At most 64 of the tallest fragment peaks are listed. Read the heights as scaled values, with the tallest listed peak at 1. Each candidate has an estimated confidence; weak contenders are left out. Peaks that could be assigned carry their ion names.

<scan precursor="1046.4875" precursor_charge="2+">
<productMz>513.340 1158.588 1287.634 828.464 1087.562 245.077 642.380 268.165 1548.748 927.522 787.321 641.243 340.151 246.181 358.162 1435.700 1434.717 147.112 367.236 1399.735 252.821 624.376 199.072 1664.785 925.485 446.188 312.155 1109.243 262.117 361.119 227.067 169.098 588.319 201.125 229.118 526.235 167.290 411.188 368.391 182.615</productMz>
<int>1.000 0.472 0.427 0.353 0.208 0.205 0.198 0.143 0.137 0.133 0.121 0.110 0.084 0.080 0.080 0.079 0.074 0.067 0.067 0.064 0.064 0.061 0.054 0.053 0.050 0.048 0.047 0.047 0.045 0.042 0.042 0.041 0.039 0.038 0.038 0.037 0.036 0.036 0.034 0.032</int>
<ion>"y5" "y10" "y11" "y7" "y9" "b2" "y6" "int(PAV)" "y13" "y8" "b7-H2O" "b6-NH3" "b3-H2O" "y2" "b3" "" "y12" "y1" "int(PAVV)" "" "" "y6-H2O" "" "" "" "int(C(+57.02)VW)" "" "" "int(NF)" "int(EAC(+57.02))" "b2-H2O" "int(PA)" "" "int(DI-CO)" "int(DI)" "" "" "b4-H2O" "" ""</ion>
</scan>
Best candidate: EDIADNFEAC(+57.02)VWEPAVVK
Est. probability: 0.99
Lower-ranked matches: none close
PTMs: carbamidomethylation on C10; Error: -0.7 ppm; Matched intensity: 87%; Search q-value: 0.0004; From protein: T-complex protein 1 subunit eta (NEMVEDRAFT_v1g238513, A7RIF0); Position in protein: 481-498; Order taken from the database: E1-D2, A4-D5, P14-V16

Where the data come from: The sample derives from Nematostella vectensis. The sample was digested using trypsin. Mass spectrometer used: Q Exactive. Where isotope peaks gave a fragment's charge, it was converted to its singly charged m/z.